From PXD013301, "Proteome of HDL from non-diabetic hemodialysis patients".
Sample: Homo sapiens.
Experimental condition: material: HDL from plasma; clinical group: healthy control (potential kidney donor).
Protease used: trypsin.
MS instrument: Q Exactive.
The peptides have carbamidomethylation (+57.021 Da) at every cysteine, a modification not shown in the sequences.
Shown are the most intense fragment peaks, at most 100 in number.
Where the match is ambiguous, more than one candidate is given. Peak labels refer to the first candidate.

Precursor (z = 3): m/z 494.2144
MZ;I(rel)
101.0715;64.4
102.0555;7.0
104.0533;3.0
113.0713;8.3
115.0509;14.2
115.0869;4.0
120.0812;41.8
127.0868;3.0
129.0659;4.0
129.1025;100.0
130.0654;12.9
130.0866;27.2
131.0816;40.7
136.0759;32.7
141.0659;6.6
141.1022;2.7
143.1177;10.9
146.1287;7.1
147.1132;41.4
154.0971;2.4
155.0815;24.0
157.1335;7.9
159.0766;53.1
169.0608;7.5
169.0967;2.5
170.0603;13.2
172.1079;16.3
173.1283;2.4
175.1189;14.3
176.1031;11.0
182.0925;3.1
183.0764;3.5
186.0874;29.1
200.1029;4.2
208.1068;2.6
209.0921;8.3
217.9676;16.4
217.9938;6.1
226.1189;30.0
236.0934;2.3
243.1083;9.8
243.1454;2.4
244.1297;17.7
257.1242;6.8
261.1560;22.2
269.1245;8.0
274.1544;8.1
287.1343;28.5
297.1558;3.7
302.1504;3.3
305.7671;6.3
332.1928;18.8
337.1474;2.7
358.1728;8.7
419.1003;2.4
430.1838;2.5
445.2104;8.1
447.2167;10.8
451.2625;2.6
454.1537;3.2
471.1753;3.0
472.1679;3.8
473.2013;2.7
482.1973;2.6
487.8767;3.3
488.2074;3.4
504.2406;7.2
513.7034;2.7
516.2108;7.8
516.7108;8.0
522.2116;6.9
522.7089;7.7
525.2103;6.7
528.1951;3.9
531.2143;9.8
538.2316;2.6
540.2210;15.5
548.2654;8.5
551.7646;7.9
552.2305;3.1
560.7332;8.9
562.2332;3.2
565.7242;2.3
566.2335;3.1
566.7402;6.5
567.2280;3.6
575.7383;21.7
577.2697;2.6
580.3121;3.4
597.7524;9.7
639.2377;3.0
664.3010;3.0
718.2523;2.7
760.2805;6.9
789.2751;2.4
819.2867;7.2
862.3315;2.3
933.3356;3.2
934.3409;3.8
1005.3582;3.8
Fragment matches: [(147.1132, "y1 +K"), (261.1560, "y2 +N"), (131.0816, "y2++"), (332.1928, "y3 +A"), (471.1753, "y4 +D[+23.9581]"), (236.0934, "y4++"), (513.7034, "y9++"), (562.2332, "y10++ +P"), (597.7524, "y11++ +A"), (159.0766, "b2 +TG"), (287.1343, "b3 +Q"), (358.1728, "b4 +A"), (129.1025, "y1-H2O"), (130.0866, "y1-NH3"), (243.1454, "y2-H2O"), (244.1297, "y2-NH3"), (454.1537, "y4-NH3"), (718.2523, "y6-NH3"), (141.0659, "b2-H2O"), (269.1245, "b3-H2O"), (488.2074, "prec-H2O+++"), (226.1189, "int. APG"), (257.1242, "int. GQA"), (297.1558, "int. QAP"), (302.1504, "int. PGF"), (101.0715, "immonium Q"), (120.0812, "immonium F"), (136.0759, "immonium Y")]
Ranked matches:
- TGQAPGFSYTDANK with an aluminium ion in place of three protons (+23.958 Da) (unlocalised): 90%
Species: Bos taurus